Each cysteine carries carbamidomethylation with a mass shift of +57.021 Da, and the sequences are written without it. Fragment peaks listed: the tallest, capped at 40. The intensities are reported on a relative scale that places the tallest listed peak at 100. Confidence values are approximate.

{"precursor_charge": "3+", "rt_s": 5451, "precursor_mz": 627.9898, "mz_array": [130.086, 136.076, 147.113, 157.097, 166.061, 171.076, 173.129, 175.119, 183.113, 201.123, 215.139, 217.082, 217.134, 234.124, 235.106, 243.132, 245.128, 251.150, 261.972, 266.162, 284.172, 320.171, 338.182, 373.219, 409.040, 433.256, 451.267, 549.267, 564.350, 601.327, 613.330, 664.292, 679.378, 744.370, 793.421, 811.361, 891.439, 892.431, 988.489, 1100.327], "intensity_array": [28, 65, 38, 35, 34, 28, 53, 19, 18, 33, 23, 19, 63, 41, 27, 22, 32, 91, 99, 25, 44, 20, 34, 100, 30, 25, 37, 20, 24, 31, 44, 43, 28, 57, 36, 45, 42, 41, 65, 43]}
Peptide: IHSIIDNTPFMSEIHK, very strong
Elemental formula: C84H132N22O25S; Intensity explained: 56%; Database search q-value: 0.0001; Source protein: Serine/threonine-protein kinase CtkA (ctkA, Q9ZKJ5); Residues the ladder does not order: I1-H2, S12-I14
Ion assignments:
130.086 y1-NH3
147.113 y1
173.129 SI-CO internal
183.113 SI-H2O internal
201.123 SI internal
215.139 EI-CO internal
217.082 SE internal
217.134 b4-H2O++
243.132 EI internal
245.128 PF internal
251.150 b2
266.162 y2-H2O
284.172 y2
320.171 b3-H2O
338.182 b3
433.256 b4-H2O
451.267 b4
564.350 b5
613.330 y5
679.378 b6
744.370 y6
793.421 b7
891.439 y7
988.489 y8

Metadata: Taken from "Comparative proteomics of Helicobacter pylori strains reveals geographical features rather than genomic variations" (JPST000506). The sample: organism: Helicobacter pylori. The proteins were cleaved with trypsin.